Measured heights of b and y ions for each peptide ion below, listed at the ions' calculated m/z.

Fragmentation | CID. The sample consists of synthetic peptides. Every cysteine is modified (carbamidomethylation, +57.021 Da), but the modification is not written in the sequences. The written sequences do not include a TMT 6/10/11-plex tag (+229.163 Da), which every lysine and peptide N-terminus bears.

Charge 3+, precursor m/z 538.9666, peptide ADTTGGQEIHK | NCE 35
257.1710 34 y2++
301.2073 4 b1
313.7130 15 y3++
376.2757 53 y1
378.2343 5 y4++
416.2343 11 b2
442.2636 3 y5++
470.7743 3 y6++
499.2850 6 y7++
513.3347 100 y2
517.2819 28 b3
549.8089 2 y8++
600.3327 14 y9++
618.3297 18 b4
620.3120 26 b10++
626.4187 19 y3
657.8462 3 y10++
675.3511 15 b5
732.3726 15 b6
755.4613 7 y4
860.4312 13 b7
989.4737 31 b8
1102.5577 17 b9

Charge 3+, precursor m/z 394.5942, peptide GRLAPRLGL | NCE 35
132.1019 12 y1
189.1234 12 y2
222.1500 69 b2++
229.6579 5 y4++
278.6920 22 b3++
287.1917 5 b1
302.2074 4 y3
313.7029 18 y6++
362.7370 8 b5++
370.2449 2 y7++
440.7876 10 b6++
443.2928 11 b2
448.2954 5 y8++
458.3085 30 y4
497.3296 4 b7++
525.8403 100 b8++
555.3613 81 y5
556.3768 30 b3
626.3984 22 y6
627.4139 8 b4
739.4825 18 y7

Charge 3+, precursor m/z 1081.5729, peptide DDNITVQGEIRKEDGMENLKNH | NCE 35
345.1971 2 b1
460.2241 6 b2
574.2670 2 b3
627.3776 1 y3
687.3511 2 b4
788.3987 2 b5
854.5046 4 y5
887.4672 3 b6
914.5201 2 b12++
965.0225 2 y12++
979.0414 6 b13++
983.5472 2 y6
1015.5258 5 b7
1021.5645 8 y13++
1036.5548 100 b14++
1065.0656 2 b15++
1114.5876 2 y7
1130.5858 1 b16++
1171.6091 32 y8
1195.1072 4 b17++
1201.5898 5 b9
1228.1600 1 y17++
1252.1285 2 b18++
1278.6838 3 y18++
1286.6361 2 y9
1314.6738 3 b10
1392.2473 8 y20++
1449.7609 3 y21++
1544.3210 7 b21++